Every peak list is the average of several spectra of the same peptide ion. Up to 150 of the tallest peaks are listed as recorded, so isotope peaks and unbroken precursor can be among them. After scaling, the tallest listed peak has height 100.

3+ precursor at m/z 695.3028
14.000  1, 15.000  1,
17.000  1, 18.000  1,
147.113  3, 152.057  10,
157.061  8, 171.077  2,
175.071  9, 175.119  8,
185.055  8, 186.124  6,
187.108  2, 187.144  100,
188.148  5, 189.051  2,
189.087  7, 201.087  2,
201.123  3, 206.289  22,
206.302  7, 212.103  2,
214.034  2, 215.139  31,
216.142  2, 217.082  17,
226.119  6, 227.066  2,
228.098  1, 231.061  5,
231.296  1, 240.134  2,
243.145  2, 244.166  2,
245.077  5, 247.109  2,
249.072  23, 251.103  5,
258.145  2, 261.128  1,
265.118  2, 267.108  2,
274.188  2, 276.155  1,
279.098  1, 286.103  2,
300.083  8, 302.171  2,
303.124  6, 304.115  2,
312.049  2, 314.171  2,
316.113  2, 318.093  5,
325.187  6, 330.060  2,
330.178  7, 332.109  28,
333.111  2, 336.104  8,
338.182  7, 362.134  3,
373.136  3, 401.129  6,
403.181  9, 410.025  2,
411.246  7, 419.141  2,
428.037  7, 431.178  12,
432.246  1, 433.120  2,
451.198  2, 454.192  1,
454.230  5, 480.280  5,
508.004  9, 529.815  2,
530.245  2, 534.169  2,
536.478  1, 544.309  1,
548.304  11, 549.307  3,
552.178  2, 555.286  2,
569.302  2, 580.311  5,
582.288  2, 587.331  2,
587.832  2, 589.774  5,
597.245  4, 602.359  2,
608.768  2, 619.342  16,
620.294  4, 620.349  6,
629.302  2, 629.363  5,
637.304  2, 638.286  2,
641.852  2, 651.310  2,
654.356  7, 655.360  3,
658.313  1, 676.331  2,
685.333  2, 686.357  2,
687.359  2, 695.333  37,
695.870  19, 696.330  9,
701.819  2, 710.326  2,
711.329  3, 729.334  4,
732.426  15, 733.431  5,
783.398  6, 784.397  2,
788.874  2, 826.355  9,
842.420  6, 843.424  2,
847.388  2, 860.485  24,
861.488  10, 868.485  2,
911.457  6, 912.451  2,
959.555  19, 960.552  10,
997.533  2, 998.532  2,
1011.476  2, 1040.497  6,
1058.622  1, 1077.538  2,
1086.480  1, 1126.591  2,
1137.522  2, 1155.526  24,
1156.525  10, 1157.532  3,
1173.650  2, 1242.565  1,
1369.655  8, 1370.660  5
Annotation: y2 at 249.072; y3 at 336.104; y5 at 552.178; b2 at 215.139; b3 at 302.171; b6 at 544.309; b9 at 868.485; b10 at 997.533; b14 at 1369.655; b14++ at 685.333; y2-H2O at 231.061; y3-H2O at 318.093; y4-H2O at 433.120; y5-H2O at 534.169; b14-H2O++ at 676.331; a2 at 187.144; int(LSG-H2O) at 240.134; int(GGK) at 243.145; int(LSG) at 258.145; int(TDS-H2O) at 286.103; int(TDS) at 304.115; int(AED) at 316.113; int(PQV) at 325.187; int(SGGK) at 330.178; int(GAED) at 373.136; int(TDSD) at 419.141; int(PQVE) at 454.230; int(PQVEGA) at 582.288; a2 M+1 at 188.148; b2 M+1 at 216.142; b10 M+1 at 998.532; b14 M+1 at 1370.660
Proposed peptide: TLSGGKPQVEGAEDYTDSDD, 0.90
PTMs: none
Intensity explained: 28%
Organism: Escherichia coli

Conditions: This one is from Escherichia coli. The fragments were produced by HCD.